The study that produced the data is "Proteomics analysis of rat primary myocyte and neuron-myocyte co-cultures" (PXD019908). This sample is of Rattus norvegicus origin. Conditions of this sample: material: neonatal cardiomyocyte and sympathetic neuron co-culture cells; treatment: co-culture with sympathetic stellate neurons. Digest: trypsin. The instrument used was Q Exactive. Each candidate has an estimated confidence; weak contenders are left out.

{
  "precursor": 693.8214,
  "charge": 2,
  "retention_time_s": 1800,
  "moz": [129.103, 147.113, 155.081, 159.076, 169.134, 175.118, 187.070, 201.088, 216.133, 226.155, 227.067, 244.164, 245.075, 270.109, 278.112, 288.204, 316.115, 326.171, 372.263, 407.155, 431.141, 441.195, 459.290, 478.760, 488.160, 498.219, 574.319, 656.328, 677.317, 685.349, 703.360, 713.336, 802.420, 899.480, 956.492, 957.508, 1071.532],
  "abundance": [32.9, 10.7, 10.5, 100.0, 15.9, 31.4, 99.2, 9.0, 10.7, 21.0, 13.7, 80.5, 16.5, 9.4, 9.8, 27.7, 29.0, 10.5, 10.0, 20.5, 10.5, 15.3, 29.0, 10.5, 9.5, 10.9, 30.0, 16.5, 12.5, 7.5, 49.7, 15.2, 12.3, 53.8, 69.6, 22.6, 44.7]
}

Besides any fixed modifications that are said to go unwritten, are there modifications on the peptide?
No modifications to list.

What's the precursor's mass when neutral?
Using (m/z − 1.00728) × 2, the mass is 1385.628 Da.

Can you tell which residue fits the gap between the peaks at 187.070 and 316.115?
The spacing of 129.045 matches glutamate (E), whose residue mass is 129.043.

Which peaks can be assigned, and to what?
159.08 (a2), 187.07 (b2), 244.16 (y2), 956.49 (y9), 899.48 (y8), 703.36 (y6), 1071.53 (y10), 129.10 (y1-H2O), 574.32 (y5), 316.12 (b3), 459.29 (y4), 226.16 (y2-H2O), 245.08 (internal-ED), 441.20 (internal-PVED), 227.07 (internal-ED-H2O), 802.42 (y7), 147.11 (y1), 216.13 (internal-SK), 431.14 (b4), 155.08 (internal-GP), 326.17 (internal-PVE), 478.76 (y9++), 372.26 (y3), 488.16 (b5), 270.11 (internal-DGP), 201.09 (internal-AE), 685.35 (y6-H2O)

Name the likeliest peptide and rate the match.
- DAEDGPVEDSKPK 99%

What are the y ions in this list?
y1, y2, y3, y4, y5, y6, y7, y8, y9 and y10.

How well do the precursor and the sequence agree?
Error -2.0 ppm vs. calculated m/z 693.8228.

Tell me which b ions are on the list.
b2, b3, b4 and b5.